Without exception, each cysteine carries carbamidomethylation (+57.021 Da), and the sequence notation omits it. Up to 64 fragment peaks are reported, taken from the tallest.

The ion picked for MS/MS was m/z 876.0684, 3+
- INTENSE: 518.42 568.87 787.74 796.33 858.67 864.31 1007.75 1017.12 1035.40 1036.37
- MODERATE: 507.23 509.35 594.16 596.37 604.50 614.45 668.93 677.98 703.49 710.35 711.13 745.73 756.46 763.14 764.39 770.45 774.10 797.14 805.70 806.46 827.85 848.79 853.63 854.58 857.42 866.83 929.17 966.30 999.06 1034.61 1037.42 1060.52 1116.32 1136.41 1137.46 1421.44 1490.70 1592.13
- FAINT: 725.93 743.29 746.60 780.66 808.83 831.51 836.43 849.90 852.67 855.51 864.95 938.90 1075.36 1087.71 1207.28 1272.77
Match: ISVQDASGTNNANFATPADGTSGQM(+15.99)R (very likely)
Precursor error: +4.1 ppm | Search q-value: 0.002 | Protein match: Extracellular metalloproteinase (M408DRAFT_93800, A0A0C3BBV4) | Protein's organism: Serendipita vermifera | Precursor neutral mass: 2625.183 Da | Residues whose order the peaks leave open: I1-A6, S7-N10, A12-N13, P17-G20, G23-R26
Peak identities: 518.42 y10^2+ | 1035.40 y10 | 787.74 b16-H2O^2+ | 568.87 y11^2+ | 1017.12 b21^2+ | 796.33 b16^2+ | 1036.37 y10 iso1 | 1136.41 y11 | 966.30 b20^2+ | 745.73 b15^2+ | 1490.70 b15 | 827.85 y16^2+ | 710.35 b14^2+ | 594.16 y5 | 677.98 y13^2+ | 770.45 y15^2+ | 596.37 b6-H2O | 507.23 y4 | 614.45 b6 | 1060.52 b22^2+ | 1137.46 y11 iso1 | 604.50 y12^2+ | 1272.77 b13 | 831.51 a9

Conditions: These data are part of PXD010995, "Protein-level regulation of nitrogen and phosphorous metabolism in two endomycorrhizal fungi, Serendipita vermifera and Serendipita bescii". In terms of species, the sample is from Serendipita vermifera MAFF 305830. Sample details: method: 2D LC-MS/MS, LTQ Orbitrap. The peptides come from proteins digested with trypsin. Fragments were measured at unit resolution, so match them within 0.5 m/z.